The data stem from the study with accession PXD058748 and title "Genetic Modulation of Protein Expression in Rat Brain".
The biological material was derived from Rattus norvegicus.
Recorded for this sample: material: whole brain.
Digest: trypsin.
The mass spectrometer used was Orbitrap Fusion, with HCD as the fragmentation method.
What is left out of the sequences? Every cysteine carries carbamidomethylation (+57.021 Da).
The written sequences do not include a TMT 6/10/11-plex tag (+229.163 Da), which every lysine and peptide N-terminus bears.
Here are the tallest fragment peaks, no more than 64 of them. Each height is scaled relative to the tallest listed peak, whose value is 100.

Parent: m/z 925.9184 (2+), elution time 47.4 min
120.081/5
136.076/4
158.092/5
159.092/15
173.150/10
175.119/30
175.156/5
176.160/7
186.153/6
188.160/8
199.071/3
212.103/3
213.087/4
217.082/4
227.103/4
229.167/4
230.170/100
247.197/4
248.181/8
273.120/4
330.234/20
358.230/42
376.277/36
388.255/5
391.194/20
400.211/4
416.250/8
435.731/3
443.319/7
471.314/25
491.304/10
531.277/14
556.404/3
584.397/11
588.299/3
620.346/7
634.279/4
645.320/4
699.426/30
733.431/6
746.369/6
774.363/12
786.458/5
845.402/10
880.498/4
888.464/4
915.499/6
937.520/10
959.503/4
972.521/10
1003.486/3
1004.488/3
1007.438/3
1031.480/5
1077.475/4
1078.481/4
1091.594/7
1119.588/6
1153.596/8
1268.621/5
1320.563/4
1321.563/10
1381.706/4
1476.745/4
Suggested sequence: WDGGEAWWGADTDR, 99%
Calculated monoisotopic mass: 1849.8223 Da | Precursor error: -0.0 ppm | Matched intensity: 41% | Bonds covered: 10 of 13 | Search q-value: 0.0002 | Protein's organism: Rattus norvegicus | Stretches of unproven order: G9-D11, T12-D13
Assigned peaks:
120.081/5 none
136.076/4 none
158.092/5 y1-NH3
159.092/15 W immonium
173.150/10 none
175.119/30 y1
175.156/5 none
176.160/7 none
186.153/6 none
188.160/8 none
199.071/3 none
212.103/3 none
213.087/4 none
217.082/4 none
227.103/4 none
229.167/4 none
230.170/100 tag ion
247.197/4 none
248.181/8 none
273.120/4 y2-NH3
330.234/20 none
358.230/42 none
376.277/36 none
388.255/5 a1
391.194/20 y3
400.211/4 none
416.250/8 b1
435.731/3 none
443.319/7 none
471.314/25 none
491.304/10 none
531.277/14 b2
556.404/3 none
584.397/11 none
588.299/3 b3
620.346/7 none
634.279/4 y6
645.320/4 b4
699.426/30 none
733.431/6 none
746.369/6 a5
774.363/12 b5
786.458/5 none
845.402/10 b6
880.498/4 none
888.464/4 none
915.499/6 none
937.520/10 none
959.503/4 none
972.521/10 none
1003.486/3 a7
1004.488/3 a7 isotope
1007.438/3 none
1031.480/5 b7
1077.475/4 y9
1078.481/4 y9 isotope
1091.594/7 none
1119.588/6 none
1153.596/8 none
1268.621/5 none
1320.563/4 y12
1321.563/10 none
1381.706/4 none
1476.745/4 none
Further peaks fit a co-eluting peptide: QLLDSEGFLEDK [z=2] - y1 376.277, b2 471.314, y2 491.304, b3 584.397, y3 620.346, b4 699.426, y4 733.431, b5 786.458, y5 880.498, b6 915.499, y6 937.520, b7 972.521, b8 1119.588, y8 1153.596, y9 1268.621, y10 1381.706, b11 1476.745